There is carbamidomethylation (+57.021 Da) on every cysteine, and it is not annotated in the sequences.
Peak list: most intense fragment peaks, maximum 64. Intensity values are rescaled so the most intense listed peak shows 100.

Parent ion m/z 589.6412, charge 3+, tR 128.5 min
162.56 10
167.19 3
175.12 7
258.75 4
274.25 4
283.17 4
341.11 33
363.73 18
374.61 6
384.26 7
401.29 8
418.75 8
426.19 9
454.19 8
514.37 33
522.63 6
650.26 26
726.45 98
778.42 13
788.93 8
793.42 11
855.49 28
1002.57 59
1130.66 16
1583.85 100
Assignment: IS(ph)QDIKFEPDILLR (secure, 99%)
Modifications: phosphorylation on S2 | Explained intensity: 56% | Bonds covered: 7 of 13 | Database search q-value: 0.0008 | Neutral mass: 1765.902 Da | Order not fixed by the main ion series: I1-I5, P9-D10
Peak assignments: y1 at 175.12; y6²⁺ at 363.73; y3-NH3 at 384.26; y3 at 401.29; b4-H3PO4 at 426.19; y4 at 514.37; y6 at 726.45; y13-H3PO4²⁺ at 778.42; y7 at 855.49; y8 at 1002.57; y9 at 1130.66

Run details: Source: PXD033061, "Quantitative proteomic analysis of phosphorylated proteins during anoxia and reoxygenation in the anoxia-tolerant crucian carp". Biological source: Carassius carassius. The sample: material: brain; extract: phosphopeptides (TiO2 enrichment). Proteins were digested with trypsin. MS instrument: Q Exactive.